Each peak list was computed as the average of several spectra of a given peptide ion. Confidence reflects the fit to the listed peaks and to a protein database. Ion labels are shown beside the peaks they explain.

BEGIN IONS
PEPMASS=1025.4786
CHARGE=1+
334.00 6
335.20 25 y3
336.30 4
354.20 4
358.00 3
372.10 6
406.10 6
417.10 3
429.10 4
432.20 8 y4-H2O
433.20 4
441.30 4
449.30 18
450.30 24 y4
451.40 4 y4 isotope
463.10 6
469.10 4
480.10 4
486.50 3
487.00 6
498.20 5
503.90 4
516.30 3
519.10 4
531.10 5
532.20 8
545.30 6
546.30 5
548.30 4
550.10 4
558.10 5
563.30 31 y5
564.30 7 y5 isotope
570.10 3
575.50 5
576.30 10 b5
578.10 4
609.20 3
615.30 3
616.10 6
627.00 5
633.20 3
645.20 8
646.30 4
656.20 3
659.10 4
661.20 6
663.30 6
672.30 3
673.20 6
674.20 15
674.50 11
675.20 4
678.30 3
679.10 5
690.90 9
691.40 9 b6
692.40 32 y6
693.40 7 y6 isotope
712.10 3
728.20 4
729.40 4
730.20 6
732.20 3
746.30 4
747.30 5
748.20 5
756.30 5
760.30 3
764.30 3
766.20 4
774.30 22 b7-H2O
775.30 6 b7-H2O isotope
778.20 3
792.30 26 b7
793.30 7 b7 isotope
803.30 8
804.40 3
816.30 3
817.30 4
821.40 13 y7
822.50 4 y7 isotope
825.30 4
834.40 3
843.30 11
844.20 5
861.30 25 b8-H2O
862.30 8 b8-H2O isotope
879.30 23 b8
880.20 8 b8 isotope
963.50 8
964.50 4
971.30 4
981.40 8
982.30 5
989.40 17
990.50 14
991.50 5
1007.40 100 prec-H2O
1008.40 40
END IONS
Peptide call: GFEELDTSK (high)
Molecular formula: C44H68N10O18; Backbone bonds with an ion: 7 of 8; Taxon: Escherichia coli

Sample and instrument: Sampled organism(s): Escherichia coli. Ions fragmented via CID. Fragment tolerance: 0.5 m/z.